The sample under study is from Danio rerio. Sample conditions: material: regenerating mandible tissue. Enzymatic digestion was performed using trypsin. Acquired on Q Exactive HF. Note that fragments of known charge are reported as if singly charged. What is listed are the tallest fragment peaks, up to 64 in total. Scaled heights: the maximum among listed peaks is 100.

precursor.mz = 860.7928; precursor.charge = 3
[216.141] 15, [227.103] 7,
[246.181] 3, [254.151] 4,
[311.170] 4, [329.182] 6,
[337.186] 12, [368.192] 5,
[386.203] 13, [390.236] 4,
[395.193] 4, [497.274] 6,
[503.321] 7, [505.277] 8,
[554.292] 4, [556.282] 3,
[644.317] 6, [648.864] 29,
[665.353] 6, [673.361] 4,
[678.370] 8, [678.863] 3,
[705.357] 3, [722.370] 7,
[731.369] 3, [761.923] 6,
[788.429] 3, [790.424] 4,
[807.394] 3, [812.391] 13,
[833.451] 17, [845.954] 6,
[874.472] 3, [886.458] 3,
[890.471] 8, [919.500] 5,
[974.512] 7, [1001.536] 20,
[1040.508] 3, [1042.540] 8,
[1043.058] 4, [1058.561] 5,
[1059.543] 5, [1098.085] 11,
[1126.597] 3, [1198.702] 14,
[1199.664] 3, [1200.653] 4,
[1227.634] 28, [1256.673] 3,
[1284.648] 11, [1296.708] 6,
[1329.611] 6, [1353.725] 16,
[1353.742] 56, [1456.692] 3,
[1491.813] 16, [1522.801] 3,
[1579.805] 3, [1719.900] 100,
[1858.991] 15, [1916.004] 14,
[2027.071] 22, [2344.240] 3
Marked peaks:
246.181	y2+
337.186	int PAPA
368.192	b3-H2O+
386.203	b3+
390.236	y4+
395.193	int EPAP
503.321	y5+
505.277	int PAPAPA
554.292	b5+
648.864	y13++
705.357	b7-NH3+
722.370	b7+
731.369	b15-NH3++
788.429	y16-H2O++
845.954	y17++
886.458	y9-NH3+
890.471	b9+
974.512	y10+
1058.561	b11+
1098.085	y23++
1199.664	y12+
1284.648	b13+
1296.708	y13+
1522.801	y15+
1858.991	y19+
2027.071	y21+
Best match: K[Carbamidomethyl]AEPAPAPAPAPEPPKADAVDLSGVK 0.30
Measured neutral mass: 2579.357 Da